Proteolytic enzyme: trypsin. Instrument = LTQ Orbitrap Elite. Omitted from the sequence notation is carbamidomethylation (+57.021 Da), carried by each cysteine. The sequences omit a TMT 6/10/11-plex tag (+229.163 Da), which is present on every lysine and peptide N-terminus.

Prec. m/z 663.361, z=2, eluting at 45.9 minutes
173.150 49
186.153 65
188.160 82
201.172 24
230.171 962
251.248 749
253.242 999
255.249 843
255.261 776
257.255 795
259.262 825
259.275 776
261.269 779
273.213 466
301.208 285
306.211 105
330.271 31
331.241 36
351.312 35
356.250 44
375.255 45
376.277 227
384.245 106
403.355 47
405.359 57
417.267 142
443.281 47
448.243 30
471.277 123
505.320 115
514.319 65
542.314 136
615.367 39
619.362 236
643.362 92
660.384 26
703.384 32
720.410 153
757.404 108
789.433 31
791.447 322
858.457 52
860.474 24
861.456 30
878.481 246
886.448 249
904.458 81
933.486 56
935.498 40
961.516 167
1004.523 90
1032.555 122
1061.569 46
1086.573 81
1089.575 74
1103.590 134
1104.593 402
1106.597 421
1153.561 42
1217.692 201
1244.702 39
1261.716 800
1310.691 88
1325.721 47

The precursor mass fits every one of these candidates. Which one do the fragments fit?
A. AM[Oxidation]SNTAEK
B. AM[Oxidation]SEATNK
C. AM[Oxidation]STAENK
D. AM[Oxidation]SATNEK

D. The counts of b and y ions that match are 6 for A, 5 for B, 6 for C and 8 for D.

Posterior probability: 0.99
Identified fragments: y1 at 376.277, y2 at 505.320, y3 at 619.362, y4 at 720.410, y5 at 791.447, y6 at 878.481, b1 at 301.208, b2 at 448.243, y4-NH3 at 703.384, y6-H2O at 860.474, y6-NH3 at 861.456, y7-CH4SO at 961.516, b2-CH4SO at 384.245, b3-CH4SO at 471.277, b4-CH4SO at 542.314, b5-CH4SO at 643.362, b6-CH4SO at 757.404, b7-CH4SO at 886.448, a1 at 273.213, precursor at 1325.721, intact tag at 230.171